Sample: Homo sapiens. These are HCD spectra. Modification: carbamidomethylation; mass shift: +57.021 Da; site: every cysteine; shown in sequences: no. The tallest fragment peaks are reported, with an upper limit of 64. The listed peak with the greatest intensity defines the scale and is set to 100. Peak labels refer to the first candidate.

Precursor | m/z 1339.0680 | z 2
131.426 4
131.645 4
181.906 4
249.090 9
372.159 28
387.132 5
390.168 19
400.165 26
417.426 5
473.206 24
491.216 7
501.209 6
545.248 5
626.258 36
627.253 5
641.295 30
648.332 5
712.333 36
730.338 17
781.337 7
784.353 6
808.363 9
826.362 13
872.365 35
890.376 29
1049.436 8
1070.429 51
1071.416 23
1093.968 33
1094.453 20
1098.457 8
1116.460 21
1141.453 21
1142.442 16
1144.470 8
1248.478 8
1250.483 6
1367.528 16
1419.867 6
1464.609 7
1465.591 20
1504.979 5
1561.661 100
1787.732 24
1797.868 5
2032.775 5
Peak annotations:
ion	m/z
y9	1070.43
y10 +A	1141.45
y13 +PPE	1464.61
y14 +P	1561.66
y14++	781.34
y16 +PE	1787.73
y20++	1093.97
y21++ +T	1144.47
b3 +ELM(ox)	390.17
b4 +T	491.22
b7 +PAA	730.34
b8 +C	890.38
b10 +PE	1116.46
b3-H2O	372.16
b4-H2O	473.21
b6-H2O	641.30
b7-H2O	712.33
b8-H2O	872.37
b10-H2O	1098.46
internal M(ox)T	249.09
internal CPE	387.13
internal PAAC	400.17
internal PAACPE	626.26
Candidate sequences:
1. ELM(ox)TPAACPEPPPEAPTEDDHDEL 90%
Modifications: oxidation on M3
Chemical formula: C112H169N27O45S2
Calculated mass: 2676.1207 Da
Mass error: +0.3 ppm
Share of listed intensity explained: 74%
Protein: Glucosidase 2 subunit beta (PRKCSH, P14314)
Organism: Homo sapiens
Precursor neutral mass: 2676.121 Da
Order not fixed by the main ion series: E1-M3, P5-A7, P9-E10, P12-E14, P16-L24